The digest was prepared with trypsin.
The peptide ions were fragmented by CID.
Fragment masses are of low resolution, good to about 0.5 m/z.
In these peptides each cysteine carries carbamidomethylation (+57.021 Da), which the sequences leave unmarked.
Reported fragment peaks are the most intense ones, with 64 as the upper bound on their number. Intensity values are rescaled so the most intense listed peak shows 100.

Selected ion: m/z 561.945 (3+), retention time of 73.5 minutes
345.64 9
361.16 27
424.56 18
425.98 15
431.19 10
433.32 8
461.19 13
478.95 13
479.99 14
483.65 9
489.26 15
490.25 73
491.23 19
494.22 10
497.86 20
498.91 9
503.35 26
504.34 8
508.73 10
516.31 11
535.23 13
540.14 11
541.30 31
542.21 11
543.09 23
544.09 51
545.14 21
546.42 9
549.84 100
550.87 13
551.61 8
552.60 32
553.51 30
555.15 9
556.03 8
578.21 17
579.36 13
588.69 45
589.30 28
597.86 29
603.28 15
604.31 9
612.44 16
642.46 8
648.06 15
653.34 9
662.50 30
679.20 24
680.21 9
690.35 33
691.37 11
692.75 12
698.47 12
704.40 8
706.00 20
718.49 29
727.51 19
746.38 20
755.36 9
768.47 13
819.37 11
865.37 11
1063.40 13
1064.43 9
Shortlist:
1. TESFLTWESLESVR (0.99)
Cleavages seen: 10 of 13 | Neutral mass: 1682.813 Da | Order taken from the database: T1-E2, S3-L5
Fragment annotation: 490.25 = y4 | 588.69 = b10-H2O^2 | 690.35 = y6 | 541.30 = b9^2 | 662.50 = b11^2 | 597.86 = b10^2 | 361.16 = y3 | 503.35 = y8^2 | 679.20 = b6 | 706.00 = b12^2 | 497.86 = b8^2 | 727.51 = y12^2 | 491.23 = y4 M+1 | 578.21 = b5 | 603.28 = y5 | 1063.40 = b9-H2O | 865.37 = b7 | 691.37 = y6 M+1 | 819.37 = y7 | 755.36 = b13^2 | 1064.43 = b9-H2O M+1 | 680.21 = b6 M+1 | 433.32 = b7^2